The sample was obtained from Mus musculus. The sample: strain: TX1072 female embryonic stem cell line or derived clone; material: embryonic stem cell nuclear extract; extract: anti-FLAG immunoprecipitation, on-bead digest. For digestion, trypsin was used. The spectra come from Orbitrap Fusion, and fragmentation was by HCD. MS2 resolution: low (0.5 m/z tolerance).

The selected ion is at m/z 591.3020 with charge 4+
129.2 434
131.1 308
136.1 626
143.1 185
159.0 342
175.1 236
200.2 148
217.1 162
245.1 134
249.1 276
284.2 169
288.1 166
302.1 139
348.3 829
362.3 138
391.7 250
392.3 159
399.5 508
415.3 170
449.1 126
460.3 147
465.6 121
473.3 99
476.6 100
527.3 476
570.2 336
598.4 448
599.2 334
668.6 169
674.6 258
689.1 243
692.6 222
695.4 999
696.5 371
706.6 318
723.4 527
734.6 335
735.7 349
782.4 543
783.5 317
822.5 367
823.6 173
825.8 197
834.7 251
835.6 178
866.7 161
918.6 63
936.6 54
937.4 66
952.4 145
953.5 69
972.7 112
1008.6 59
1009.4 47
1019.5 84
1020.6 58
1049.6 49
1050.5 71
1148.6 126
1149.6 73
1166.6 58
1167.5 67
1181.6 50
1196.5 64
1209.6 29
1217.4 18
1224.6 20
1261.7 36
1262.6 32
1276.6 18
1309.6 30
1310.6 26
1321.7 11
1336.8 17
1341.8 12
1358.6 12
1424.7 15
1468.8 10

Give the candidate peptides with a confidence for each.
SAEATKESSKFPFGISPAQSHR
Assignment confidence: high

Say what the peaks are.
695.4	y6
348.3	y6^2
782.4	y7
527.3	y4
598.4	y5
696.5	y6 13C
735.7	y20^3
159.0	b2
734.6	b14^2
783.5	y7 13C
131.1	a2
834.7	b16^2
391.7	y7^2
175.1	y1
692.6	y19^3
288.1	b3
200.2	y3^2
460.3	b5
952.4	y9
1148.6	b11-18
1019.5	b10
953.5	y9 13C
1196.5	y11
918.6	b18^2
1166.6	b11
1020.6	b10 13C

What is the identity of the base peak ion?
It is y6 at m/z 695.4: the last 6 residues (PAQSHR), charge 1+.